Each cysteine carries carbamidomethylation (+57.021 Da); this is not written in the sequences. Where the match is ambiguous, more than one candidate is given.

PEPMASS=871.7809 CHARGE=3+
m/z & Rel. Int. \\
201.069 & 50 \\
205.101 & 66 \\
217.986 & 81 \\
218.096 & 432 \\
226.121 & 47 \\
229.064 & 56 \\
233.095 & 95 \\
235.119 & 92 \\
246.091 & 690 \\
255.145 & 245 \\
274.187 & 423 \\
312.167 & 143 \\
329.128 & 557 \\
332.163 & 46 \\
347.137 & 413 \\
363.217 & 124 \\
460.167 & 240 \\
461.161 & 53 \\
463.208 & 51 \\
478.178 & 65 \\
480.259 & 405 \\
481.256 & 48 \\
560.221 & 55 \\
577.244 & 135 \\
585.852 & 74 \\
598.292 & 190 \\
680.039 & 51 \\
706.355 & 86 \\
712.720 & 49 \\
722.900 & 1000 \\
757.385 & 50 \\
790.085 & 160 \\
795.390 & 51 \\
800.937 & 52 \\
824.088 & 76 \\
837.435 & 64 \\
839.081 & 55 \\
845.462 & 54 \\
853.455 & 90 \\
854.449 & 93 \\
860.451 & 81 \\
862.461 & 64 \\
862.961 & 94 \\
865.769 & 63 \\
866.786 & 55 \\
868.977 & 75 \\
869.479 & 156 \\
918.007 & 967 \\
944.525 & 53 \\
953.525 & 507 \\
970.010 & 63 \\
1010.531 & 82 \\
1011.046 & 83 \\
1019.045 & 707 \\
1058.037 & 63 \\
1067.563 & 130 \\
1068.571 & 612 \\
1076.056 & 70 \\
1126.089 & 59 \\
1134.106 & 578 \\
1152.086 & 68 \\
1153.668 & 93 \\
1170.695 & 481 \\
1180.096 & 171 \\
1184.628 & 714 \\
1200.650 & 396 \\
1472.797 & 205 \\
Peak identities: y2+ +HV (255.145), y3+ +G (312.167), y5+ +PA (480.259), y7+ +PE (706.355), y11+ (1200.650), y14+ +GSK (1472.797), y16++ +HK (869.479), y17++ +P (918.007), y18++ +A (953.525), y19++ +M (1019.045), y20++ +V (1068.571), y21++ +M (1134.106), y22++ +T (1184.628), y22+++ (790.085), b2+ +NM (246.091), b3+ +T (347.137), b4+ +M (478.178), b5+ +V (577.244), b22++ (1180.096), y18-H2O++ (944.525), y19-NH3++ (1010.531), b2-NH3+ (229.064), b3-H2O+ (329.128), b4-H2O+ (460.167), b5-NH3+ (560.221), a2+ (218.096), prec-H2O+++ (865.769), int(MT-CO) (205.101), int(PQ) (226.121), int(MT) (233.095), int(PH) (235.119), int(TMV) (332.163), int(PHK) (363.217), int(MTMV) (463.208)
Best hit: NMTMVMAPHKGSKPQRLPEPAGHV
Confidence: secure, 99%
PTMs: none
Precursor mass error: +2.7 ppm
Share of listed intensity explained: 70%
Cleavages seen: 13 of 23
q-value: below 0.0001
Observed mass: 2612.321 Da
Order taken from the database: N1-M2, H9-K10, G11-K13, P14-L17, P18-E19, P20-A21, H23-V24

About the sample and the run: The sample was sourced from Frankia alni ACN14a. The proteins underwent trypsin digestion. The instrument used was Q Exactive.